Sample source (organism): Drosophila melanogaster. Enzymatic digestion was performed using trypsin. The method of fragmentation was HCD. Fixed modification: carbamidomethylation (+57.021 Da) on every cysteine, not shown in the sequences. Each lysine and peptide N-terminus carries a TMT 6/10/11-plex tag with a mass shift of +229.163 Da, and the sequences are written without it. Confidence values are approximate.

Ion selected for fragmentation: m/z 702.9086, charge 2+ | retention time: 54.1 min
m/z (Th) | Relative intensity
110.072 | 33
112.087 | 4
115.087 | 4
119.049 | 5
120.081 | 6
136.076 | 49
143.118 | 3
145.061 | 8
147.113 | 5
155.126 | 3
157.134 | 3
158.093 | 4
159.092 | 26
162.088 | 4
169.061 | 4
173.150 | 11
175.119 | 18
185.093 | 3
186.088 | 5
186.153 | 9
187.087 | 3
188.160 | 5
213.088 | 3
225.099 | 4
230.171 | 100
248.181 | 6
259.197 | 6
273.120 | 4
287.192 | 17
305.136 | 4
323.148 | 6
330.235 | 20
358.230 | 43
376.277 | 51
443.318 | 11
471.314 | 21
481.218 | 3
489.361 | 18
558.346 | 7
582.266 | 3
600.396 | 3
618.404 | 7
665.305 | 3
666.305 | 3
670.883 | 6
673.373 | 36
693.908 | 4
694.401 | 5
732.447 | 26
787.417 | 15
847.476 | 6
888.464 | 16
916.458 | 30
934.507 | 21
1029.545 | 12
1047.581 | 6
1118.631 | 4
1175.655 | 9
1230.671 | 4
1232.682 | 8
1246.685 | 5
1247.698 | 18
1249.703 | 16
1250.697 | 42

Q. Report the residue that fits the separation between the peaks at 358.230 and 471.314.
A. A difference of 113.084 is observed; it matches leucine or isoleucine (L/I), residue mass 113.084.

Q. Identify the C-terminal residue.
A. That is lysine (K).

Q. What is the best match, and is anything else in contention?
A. {"GAISDNEIK": "near certain, 99%"}

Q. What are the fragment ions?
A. tag ion 230.171 | a1 259.197 | b1 287.192 | a2 330.235 | b2 358.230 | y1 376.277 | a3 443.318 | b3 471.314 | y2 489.361 | b4 558.346 | y3-H2O 600.396 | y3 618.404 | b5 673.373 | precursor-H2O 2+ 693.908 | precursor-NH3 2+ 694.401 | y4 732.447 | b6 787.417 | y5 847.476 | a7 888.464 | b7 916.458 | y6 934.507 | b8 1029.545 | y8 1118.631